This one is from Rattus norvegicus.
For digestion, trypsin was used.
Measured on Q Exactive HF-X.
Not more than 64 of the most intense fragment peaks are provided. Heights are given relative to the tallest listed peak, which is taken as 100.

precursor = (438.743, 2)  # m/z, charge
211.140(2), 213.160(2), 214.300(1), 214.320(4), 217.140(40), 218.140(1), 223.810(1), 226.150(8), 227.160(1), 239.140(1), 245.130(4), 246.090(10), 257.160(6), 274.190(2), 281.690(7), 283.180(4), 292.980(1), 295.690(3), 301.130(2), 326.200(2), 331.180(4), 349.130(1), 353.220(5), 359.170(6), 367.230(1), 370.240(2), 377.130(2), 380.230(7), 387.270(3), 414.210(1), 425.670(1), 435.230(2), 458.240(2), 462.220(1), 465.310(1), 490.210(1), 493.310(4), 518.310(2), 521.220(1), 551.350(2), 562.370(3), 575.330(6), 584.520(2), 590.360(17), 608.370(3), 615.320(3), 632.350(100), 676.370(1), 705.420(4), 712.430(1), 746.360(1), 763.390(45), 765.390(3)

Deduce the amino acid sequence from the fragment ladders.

Since the precursor at m/z 438.743 has charge 2+, its neutral mass is 875.471 Da.

The y ions, taken from the C-terminus, build up from water plus a proton (19.018):
y2 274.190: +255.172 = a gap consistent with R + V
y3 387.270: +113.080 = L/I
y4 518.310: +131.040 = M
y5 575.330: +57.020 = G
y6 632.350: +57.020 = G
y7 763.390: +131.040 = M
How far from the last y ion to MH+? 113.09 = L/I

With a proton (1.007) as the starting point, the b ladder from the N-terminus reads:
b2 245.130: +244.123 = a gap consistent with F + P, or L/I + M
b? 359.170: +114.040 = tentatively N, or G + G
b? 490.210: +131.040 = M
Last b ion to MH+ minus water: 368.26 = residues left unassigned

Partial sequence: LMGGML<255.172>. L = Leu or Ile.

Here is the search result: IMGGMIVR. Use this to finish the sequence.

255.172: VR, 255.170 by calculation
The whole peptide comes to 875.472 Da, against 875.471 measured.

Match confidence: near certain, 99%
What each peak is: [(213.160, "internal IV"), (217.140, "a2"), (245.130, "b2"), (246.090, "internal MGG"), (257.160, "y2-NH3"), (274.190, "y2"), (331.180, "a4"), (359.170, "b4"), (370.240, "y3-NH3"), (377.130, "internal MGGM"), (387.270, "y3"), (462.220, "a5"), (490.210, "b5"), (518.310, "y4"), (575.330, "y5"), (615.320, "y6-NH3"), (632.350, "y6"), (746.360, "y7-NH3"), (763.390, "y7")]